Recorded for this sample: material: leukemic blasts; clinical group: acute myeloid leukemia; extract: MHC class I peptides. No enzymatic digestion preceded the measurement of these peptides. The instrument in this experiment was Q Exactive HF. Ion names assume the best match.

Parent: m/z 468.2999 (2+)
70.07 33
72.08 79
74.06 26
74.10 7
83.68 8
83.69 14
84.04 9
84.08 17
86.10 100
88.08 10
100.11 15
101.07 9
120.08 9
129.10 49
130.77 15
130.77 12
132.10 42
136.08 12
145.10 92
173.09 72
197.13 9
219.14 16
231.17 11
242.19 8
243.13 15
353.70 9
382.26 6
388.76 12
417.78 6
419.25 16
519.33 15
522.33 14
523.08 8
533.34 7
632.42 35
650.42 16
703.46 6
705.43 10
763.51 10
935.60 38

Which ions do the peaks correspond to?
86.10 = imm(L/I) | 145.10 = a2+ | 72.08 = imm(V) | 173.09 = b2+ | 132.10 = y1+ | 935.60 = precursor+ | 74.06 = a1+ | 84.08 = imm(K-NH3) | 650.42 = y5+ | 519.33 = int KKYV | 522.33 = y4+ | 136.08 = imm(Y) | 231.17 = y2+ | 705.43 = b6+ | 763.51 = y6+ | 242.19 = int LK | 533.34 = int LKKY | 382.26 = y6++ | 417.78 = y7++

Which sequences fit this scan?
- TALKKYVL - secure, 99%

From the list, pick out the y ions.
y1, y2, y4, y5, y6 and y7.